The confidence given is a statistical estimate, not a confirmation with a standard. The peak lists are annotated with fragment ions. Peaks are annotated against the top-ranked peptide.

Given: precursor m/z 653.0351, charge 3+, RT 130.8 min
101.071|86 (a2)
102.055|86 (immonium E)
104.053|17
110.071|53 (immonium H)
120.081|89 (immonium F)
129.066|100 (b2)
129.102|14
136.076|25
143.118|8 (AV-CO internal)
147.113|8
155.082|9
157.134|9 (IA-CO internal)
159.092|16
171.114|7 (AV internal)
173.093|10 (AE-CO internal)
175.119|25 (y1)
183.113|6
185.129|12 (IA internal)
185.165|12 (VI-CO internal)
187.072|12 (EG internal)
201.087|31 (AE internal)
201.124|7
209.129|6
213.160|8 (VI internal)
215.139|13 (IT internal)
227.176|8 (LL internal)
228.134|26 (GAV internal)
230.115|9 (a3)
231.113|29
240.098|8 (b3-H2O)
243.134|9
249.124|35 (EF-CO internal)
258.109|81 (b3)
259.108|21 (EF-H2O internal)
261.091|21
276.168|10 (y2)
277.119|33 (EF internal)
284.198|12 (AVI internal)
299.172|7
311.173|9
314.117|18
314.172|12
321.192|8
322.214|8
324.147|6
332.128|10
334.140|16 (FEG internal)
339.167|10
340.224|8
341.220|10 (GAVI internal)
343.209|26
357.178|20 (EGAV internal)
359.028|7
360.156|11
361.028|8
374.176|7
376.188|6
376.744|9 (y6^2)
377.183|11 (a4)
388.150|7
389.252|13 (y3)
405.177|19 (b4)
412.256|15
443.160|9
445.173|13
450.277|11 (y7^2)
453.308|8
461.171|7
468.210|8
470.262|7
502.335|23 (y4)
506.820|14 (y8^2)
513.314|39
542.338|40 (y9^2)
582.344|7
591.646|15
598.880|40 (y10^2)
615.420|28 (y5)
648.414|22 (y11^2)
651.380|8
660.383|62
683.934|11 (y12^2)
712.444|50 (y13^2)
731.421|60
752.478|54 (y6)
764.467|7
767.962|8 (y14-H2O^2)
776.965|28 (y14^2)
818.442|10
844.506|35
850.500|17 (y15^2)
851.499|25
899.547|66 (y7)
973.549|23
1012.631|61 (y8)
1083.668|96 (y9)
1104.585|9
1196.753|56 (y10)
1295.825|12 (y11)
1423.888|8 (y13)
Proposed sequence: GAEFEGAVIALFHLLITR [99%]
Modifications: none | Theoretical neutral mass: 1956.0833 Da | Precursor mass error: +0.1 ppm | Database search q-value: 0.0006 | Stretches of unproven order: G1-A2

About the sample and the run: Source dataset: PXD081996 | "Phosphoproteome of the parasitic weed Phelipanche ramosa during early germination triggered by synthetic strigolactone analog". The study examines protein phosphorylation changes in conditioned seeds of the root parasitic weed branched broomrape during early germination induced by the synthetic strigolactone analog rac-GR24. Conditioned seeds were treated with GR24 or water for 30 min and 6 h, and peptides before and after phosphopeptide enrichment were profiled. Only one run is deposited here. The sample: organism: Phelipanche ramosa; material: seeds. Digestion enzyme: trypsin. Instrument = Orbitrap Exploris 240; fragmentation = HCD.